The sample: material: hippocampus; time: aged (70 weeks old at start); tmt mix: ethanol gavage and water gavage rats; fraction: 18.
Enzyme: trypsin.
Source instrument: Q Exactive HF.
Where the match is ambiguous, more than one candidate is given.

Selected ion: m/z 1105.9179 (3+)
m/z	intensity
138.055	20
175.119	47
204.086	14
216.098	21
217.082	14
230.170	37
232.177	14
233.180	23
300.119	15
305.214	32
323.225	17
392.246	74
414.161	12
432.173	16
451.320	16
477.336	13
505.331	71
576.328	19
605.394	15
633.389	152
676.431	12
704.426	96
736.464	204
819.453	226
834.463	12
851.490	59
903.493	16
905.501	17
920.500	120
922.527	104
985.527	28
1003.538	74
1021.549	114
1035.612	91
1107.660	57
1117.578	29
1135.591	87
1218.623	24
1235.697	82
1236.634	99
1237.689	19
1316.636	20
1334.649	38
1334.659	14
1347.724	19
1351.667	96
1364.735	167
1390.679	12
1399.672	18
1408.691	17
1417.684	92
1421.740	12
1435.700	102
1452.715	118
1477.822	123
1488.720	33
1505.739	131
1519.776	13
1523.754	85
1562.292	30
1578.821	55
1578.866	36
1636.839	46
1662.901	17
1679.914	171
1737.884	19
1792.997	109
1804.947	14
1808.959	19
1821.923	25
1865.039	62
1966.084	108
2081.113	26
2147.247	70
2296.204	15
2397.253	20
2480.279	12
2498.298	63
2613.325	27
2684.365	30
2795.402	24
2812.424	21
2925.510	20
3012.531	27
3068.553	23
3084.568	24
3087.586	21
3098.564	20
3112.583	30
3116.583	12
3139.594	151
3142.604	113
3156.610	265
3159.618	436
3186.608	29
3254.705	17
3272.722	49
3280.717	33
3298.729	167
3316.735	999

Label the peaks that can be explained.
y1 +R 175.119
y3 +K(+304.21)E 736.464
y4 +D 851.490
y5 +A 922.527
y6 +L 1035.612
y8 +EA 1235.697
y9 +E 1364.735
y10 +L 1477.822
y11 +T 1578.866
y12 +T 1679.914
y13 +L 1792.997
b1 +(+304.21)-S 392.246
b2 +L 505.331
b3 +Q 633.389
b4 +A 704.426
b5 +D 819.453
b6 +T 920.500
b7 +T 1021.549
b8 +N 1135.591
b9 +T 1236.634
b10 +D 1351.667
b11 +T 1452.715
b12 +A 1523.754
b13 +L 1636.839
b14 +T 1737.884
y4-NH3 834.463
y5-NH3 905.501
y12-NH3 1662.901
y20-NH3 2480.279
b7-H2O 1003.538
b8-H2O 1117.578
b9-H2O 1218.623
b10-NH3 1334.649
b11-NH3 1435.700
b12-H2O 1505.739
a2 477.336
a3 605.394
a4 676.431
int TN 216.098
int DT 217.082
int DTTN 432.173
whole tag 305.214

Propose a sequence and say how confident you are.
(+304.21)-SLQADTTNTDTALTTLEEALADK(+304.21)ER
P(correct): 99%

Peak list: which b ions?
b1, b2, b3, b4, b5, b6, b7, b8, b9, b10, b11, b12, b13 and b14.

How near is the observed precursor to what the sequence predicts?
That is an error of -0.6 ppm, since the calculated m/z is 1105.9186.

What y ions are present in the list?
y1, y3, y4, y5, y6, y8, y9, y10, y11, y12 and y13.

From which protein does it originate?
ELKS/Rab6-interacting/CAST family member 1 (Erc1, Q811U3), residues 575 to 599.